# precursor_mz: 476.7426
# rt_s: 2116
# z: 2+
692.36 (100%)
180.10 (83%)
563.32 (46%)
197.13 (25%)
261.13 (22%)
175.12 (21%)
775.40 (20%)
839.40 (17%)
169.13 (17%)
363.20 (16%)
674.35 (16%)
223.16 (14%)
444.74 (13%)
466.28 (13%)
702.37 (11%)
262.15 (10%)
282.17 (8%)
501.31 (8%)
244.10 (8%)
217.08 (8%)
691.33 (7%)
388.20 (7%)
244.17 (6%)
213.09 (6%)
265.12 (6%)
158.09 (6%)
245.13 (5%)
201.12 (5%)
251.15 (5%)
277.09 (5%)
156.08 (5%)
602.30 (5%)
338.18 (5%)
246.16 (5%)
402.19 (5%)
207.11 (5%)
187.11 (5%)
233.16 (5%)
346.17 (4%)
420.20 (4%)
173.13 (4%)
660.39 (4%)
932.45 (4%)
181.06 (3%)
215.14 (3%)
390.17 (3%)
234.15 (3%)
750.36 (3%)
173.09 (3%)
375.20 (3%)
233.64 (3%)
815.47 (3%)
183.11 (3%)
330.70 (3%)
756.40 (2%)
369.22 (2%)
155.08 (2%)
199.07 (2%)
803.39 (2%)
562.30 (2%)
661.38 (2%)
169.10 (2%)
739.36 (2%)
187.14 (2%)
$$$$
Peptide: LM(ox)ESLTSR
Est. probability: 0.99
Modifications: oxidation on M2
Molecular formula: C38H69N11O15S
Calculated monoisotopic mass: 951.4695 Da
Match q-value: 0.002
Neutral mass: 951.471 Da
Residues the ladder does not order: S4-L5
Peak identities: 158.09 -> y1-17; 173.13 -> SL-28 internal; 175.12 -> y1; 183.11 -> SL-18 internal; 187.14 -> LT-28 internal; 197.13 -> b2-64; 199.07 -> ES-18 internal; 201.12 -> SL internal; 215.14 -> LT internal; 217.08 -> ES internal; 245.13 -> y2-17; 261.13 -> b2; 262.15 -> y2; 277.09 -> M(ox)E internal; 346.17 -> y3-17; 363.20 -> y3; 388.20 -> y7-64^2; 390.17 -> b3; 420.20 -> y7^2; 444.74 -> parent-64^2; 563.32 -> y5; 674.35 -> y6-18; 691.33 -> b6; 692.36 -> y6; 775.40 -> y7-64; 839.40 -> y7

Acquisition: Digestion: trypsin. The mass spectrometer used was Q Exactive, with HCD as the fragmentation method.